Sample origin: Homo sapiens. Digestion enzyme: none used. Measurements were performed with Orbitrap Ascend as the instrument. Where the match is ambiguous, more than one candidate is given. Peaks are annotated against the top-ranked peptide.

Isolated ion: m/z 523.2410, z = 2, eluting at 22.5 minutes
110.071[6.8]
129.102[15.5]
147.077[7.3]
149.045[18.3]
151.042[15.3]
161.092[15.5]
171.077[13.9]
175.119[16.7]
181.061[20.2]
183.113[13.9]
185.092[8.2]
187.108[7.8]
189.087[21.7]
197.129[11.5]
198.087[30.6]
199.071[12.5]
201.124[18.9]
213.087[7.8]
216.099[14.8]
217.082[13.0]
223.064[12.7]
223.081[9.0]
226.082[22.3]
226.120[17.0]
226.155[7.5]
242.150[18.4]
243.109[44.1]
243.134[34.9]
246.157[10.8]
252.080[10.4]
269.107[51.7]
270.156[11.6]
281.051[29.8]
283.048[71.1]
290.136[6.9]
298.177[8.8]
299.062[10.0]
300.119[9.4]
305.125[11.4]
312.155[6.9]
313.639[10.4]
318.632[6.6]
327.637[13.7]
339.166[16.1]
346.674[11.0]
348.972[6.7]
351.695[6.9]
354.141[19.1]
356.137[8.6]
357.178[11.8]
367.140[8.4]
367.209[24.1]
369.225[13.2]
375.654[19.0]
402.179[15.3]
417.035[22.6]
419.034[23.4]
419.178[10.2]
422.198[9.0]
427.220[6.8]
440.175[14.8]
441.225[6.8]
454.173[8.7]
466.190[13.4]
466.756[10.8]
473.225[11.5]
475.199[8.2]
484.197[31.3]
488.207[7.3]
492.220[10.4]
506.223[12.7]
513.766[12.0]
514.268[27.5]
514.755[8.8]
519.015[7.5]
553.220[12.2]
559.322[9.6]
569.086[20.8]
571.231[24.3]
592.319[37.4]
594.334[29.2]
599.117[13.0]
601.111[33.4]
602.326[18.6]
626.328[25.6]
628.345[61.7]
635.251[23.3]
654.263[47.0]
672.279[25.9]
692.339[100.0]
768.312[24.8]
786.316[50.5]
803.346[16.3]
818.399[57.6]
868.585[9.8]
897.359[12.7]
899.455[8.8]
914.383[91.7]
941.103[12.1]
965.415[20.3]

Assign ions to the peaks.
{"269.107": "b2 +MH", "356.137": "b3 +S", "484.197": "b4 +Q", "571.231": "b5 +S", "672.279": "b6 +T", "786.316": "b7 +N", "914.383": "b8 +Q", "242.150": "y2-H2O", "243.134": "y2-NH3", "357.178": "y3-NH3", "466.190": "b4-H2O", "553.220": "b5-H2O", "654.263": "b6-H2O", "327.637": "b6-H2O 2+", "768.312": "b7-H2O", "897.359": "b8-NH3", "110.071": "imm H"}

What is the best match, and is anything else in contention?
MHSQSTNQL, probability 0.99

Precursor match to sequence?
Calculation gives m/z 523.2402, hence an error of +1.5 ppm.